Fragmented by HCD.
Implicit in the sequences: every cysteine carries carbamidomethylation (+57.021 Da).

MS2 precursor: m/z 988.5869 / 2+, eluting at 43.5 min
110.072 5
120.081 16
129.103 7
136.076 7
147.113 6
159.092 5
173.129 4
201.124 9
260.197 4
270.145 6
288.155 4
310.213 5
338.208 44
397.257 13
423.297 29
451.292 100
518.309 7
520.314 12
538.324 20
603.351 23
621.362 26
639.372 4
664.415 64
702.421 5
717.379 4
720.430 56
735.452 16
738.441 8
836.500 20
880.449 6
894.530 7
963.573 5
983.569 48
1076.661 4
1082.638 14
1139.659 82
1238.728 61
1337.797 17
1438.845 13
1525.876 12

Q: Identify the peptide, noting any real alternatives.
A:
1. (pyro)-QLLLSTVVGVFTAPGLHLK, probability 0.99

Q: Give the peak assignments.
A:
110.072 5 imm H
120.081 16 imm F
129.103 7 y1-18
136.076 7 unassigned
147.113 6 y1
159.092 5 unassigned
173.129 4 int LS-28
201.124 9 int LS
260.197 4 y2
270.145 6 int TAP
288.155 4 int STV
310.213 5 a3
338.208 44 b3
397.257 13 y3
423.297 29 a4
451.292 100 b4
518.309 7 int PGLHL
520.314 12 b5-18
538.324 20 b5
603.351 23 unassigned
621.362 26 b6-18
639.372 4 b6
664.415 64 y6
702.421 5 unassigned
717.379 4 unassigned
720.430 56 b7-18
735.452 16 y7
738.441 8 b7
836.500 20 y8
880.449 6 unassigned
894.530 7 b9
963.573 5 unassigned
983.569 48 y9
1076.661 4 unassigned
1082.638 14 y10
1139.659 82 y11
1238.728 61 y12
1337.797 17 y13
1438.845 13 y14
1525.876 12 y15

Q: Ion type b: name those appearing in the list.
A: b3, b4, b5, b6, b7 and b9.